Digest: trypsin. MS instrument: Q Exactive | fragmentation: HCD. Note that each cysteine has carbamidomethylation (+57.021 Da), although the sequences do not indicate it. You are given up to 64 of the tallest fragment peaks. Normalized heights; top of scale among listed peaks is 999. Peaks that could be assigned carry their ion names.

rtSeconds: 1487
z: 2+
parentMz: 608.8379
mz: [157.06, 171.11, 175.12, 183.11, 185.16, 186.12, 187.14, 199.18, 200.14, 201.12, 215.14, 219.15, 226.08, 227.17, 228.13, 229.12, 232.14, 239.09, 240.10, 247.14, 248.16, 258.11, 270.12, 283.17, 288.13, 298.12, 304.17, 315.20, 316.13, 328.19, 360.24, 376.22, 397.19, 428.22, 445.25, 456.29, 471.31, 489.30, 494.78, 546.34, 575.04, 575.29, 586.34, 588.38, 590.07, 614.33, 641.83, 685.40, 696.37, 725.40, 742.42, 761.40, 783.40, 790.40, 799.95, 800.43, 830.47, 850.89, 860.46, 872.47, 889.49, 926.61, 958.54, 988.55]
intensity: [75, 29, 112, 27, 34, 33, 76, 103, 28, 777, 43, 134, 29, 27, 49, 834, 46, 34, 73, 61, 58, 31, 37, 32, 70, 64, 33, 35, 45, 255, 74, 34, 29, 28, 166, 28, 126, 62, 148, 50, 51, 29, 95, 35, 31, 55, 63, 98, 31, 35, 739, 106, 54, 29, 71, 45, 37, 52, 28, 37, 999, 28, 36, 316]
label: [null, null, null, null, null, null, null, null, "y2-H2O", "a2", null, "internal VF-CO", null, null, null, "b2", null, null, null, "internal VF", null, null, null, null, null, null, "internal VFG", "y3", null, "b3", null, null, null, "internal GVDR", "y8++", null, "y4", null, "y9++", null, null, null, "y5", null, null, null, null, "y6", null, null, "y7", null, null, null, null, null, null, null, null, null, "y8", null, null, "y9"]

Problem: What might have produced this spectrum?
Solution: DIVFGVDRPAK
Match confidence: very high
Alternative assignments: none in contention

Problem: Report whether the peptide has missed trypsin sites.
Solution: Zero.

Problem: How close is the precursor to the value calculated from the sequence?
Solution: Error +0.1 ppm vs. calculated m/z 608.8379.

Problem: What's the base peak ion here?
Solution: The peak at m/z 889.49 is the ion y8, which here means the last 8 residues (FGVDRPAK), charge 1+.

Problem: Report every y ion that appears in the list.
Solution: y3, y4, y5, y6, y7, y8 and y9.